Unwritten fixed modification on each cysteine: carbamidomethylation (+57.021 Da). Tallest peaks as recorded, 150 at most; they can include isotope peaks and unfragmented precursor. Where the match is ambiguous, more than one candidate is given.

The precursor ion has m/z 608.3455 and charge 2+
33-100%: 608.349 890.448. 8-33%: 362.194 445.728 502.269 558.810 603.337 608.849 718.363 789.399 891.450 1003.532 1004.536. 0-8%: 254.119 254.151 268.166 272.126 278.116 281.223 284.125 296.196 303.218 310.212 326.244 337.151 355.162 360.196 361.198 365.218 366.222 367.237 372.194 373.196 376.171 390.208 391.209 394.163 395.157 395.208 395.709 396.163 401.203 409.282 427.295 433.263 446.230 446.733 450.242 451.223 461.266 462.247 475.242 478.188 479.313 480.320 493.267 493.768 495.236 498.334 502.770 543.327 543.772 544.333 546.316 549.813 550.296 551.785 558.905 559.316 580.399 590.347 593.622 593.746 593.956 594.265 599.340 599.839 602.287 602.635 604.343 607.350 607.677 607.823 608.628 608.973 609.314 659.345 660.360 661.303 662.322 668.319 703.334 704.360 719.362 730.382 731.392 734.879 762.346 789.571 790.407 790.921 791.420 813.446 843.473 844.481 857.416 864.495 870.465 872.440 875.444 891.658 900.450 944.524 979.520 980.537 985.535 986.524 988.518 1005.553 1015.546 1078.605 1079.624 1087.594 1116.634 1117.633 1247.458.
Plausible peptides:
* VLLTADGGWRK (confidence 99%)
Formula: C55H90N16O15
Theoretical neutral mass: 1214.6772 Da
Precursor error: -0.6 ppm
Intensity explained: 69%
Protein match: Acetyl-coenzyme A synthetase (acsA, Q1D984)
Precursor neutral mass: 1214.676 Da
Fragment annotation: precursor^2 608.349; y8 890.448; y9 1003.532; y9^2 502.269; precursor^2 isotope 608.849; y7 789.399; y5 603.337; y6 718.363; y9 isotope 1004.536; y8 isotope 891.450; y10^2 558.810; y8^2 445.728; y9^2 isotope 502.770; y7 isotope 790.407; b3 326.244; precursor-18^2 599.340; y10^2 isotope 559.316; y8^2 isotope 446.230; y6 isotope 719.362; y9-18^2 493.267; y5 isotope 604.343; y10 1116.634; y10-18^2 549.813; precursor-18^2 isotope 599.839; y9-18 985.535; y7^2 395.208; y8-18 872.440; b4 427.295; b4-18 409.282; y4 546.316; y10-17^2 550.296; b5-18 480.320; LTAD internal 401.203; y9-18^2 isotope 493.768; y10 isotope 1117.633; y7^2 isotope 395.709; y2 303.218; b5 498.334; y8^2 2nd isotope 446.733

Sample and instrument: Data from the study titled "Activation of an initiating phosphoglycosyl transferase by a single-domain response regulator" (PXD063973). Species sampled: Myxococcus xanthus DK 1622. Experimental condition: strain: DK1622 background; material: cells. The digesting enzyme was trypsin. Which instrument and fragmentation? Orbitrap Exploris 480 and HCD.